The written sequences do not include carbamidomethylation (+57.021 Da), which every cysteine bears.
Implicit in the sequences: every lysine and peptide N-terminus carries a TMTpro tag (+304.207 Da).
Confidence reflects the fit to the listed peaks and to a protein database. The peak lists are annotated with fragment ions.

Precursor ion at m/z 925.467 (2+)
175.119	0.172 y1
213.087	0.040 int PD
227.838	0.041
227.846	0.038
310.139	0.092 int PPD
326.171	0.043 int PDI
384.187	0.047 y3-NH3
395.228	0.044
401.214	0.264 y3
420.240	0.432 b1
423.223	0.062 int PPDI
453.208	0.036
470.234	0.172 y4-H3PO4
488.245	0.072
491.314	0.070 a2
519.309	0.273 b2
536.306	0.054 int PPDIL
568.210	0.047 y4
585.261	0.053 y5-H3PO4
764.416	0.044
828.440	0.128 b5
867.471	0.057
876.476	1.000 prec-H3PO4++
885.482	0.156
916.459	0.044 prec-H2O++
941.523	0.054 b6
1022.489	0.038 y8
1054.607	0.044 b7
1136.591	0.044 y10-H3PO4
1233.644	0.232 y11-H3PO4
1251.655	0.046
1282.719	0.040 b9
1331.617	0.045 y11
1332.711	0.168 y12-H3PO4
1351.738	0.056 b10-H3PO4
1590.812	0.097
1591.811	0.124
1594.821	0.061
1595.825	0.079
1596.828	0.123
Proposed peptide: DVPPDILLDS[+79.9663]PER
Confidence: almost certain, 99%
Also possible: none
Intensity explained: 78%
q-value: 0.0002
Protein match: Nipped-B-like protein (NIPBL, Q6KC79)
Organism: Homo sapiens
Order taken from the database: P3-D5, L8-D9, P11-E12

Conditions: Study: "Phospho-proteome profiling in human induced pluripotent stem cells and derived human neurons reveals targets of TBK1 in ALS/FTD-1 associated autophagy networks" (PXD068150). Species: Homo sapiens. The sample: method: TMTpro 18-plex, Orbitrap HCD MS2. The protease here was trypsin. Dissociation method: HCD.